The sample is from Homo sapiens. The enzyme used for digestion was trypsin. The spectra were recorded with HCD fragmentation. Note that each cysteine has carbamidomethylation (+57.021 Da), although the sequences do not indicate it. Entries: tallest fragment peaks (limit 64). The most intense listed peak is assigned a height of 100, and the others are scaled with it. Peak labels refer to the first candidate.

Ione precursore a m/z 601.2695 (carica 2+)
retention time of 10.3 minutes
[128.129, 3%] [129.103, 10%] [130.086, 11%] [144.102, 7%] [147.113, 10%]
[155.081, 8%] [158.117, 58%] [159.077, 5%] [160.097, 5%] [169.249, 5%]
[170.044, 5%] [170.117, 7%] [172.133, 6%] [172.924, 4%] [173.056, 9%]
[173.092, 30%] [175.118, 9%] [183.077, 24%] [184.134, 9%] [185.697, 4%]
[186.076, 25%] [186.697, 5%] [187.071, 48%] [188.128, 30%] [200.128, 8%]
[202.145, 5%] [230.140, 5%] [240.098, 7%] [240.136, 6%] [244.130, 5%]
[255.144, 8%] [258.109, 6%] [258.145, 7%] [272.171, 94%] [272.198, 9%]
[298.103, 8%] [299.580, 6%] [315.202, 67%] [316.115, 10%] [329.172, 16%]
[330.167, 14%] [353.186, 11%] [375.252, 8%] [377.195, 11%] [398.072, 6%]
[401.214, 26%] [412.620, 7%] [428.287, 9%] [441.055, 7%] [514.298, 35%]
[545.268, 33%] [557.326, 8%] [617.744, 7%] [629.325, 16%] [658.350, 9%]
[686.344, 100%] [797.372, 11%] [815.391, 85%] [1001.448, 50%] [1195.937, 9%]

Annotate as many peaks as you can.
175.118 is y1 +R; 272.171 is y2 +P; 401.214 is y3 +E; 514.298 is y4 +I; 629.325 is y5 +D; 686.344 is y6 +G; 815.391 is y7 +Q[Deamidated]; 1001.448 is y9 +GE; 258.109 is b3 +EAG; 255.144 is y2-17; 797.372 is y7-18; 183.077 is b2-18; 240.098 is b3-18; 173.092 is a2; 159.077 is int GE-28; 173.056 is int GD; 187.071 is int GE; 298.103 is int GEQ[Deamidated]-18; 316.115 is int GEQ[Deamidated]

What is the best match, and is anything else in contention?
EAGEQ[Deamidated]GDIEPR
Confidence: 0.99